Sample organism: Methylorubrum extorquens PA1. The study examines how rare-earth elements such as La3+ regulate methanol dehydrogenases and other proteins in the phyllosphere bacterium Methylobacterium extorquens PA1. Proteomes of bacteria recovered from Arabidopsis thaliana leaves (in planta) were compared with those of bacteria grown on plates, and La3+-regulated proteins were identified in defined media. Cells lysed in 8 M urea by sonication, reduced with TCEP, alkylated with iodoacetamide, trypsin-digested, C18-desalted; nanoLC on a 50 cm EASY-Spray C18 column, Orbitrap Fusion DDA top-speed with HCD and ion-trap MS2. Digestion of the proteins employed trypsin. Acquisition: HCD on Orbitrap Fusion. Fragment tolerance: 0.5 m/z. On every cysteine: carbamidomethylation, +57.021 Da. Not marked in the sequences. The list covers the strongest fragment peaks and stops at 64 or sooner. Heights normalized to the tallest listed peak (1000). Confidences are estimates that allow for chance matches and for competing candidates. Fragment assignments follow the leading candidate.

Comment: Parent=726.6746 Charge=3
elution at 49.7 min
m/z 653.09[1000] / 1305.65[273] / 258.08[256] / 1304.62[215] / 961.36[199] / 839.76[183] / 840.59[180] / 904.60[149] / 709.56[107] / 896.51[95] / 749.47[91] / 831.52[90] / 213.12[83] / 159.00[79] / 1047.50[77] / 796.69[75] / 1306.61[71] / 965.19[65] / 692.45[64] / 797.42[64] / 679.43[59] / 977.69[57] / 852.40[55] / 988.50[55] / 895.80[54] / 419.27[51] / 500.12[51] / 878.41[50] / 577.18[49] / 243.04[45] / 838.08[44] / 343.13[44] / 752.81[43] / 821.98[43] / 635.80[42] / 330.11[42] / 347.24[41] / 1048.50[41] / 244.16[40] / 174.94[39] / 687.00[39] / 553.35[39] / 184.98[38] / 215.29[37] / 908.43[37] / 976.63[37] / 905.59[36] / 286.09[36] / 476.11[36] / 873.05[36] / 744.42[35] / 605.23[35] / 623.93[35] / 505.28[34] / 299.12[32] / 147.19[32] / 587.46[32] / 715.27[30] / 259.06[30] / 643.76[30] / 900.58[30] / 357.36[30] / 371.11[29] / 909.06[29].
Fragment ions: 679.43 -> y7 | 976.63 -> y9 | 1047.50 -> y10 | 1304.62 -> y12 | 653.09 -> y12++ | 709.56 -> y13++ | 752.81 -> y14++ | 796.69 -> y15++ | 904.60 -> y17++ | 961.36 -> y18++ | 159.00 -> b2 | 258.08 -> b3 | 587.46 -> b6 | 839.76 -> y16++ or y8 | 1048.50 -> y10 isotope
Proposed peptide: TGVLESSSIPCAHCGGSGFVR (confidence 99%)
Modified residues: only the fixed ones; Elemental formula: C90H144N28O31S2; Precursor mass error: +1.2 ppm; Matched intensity: 49%; Protein match: Ribonuclease E (rne, A0AAX3WBP7); Taxon: Methylorubrum extorquens; Residues the ladder does not order: T1-G2, E5-S6, P10-C11, H13-C14, G15-R21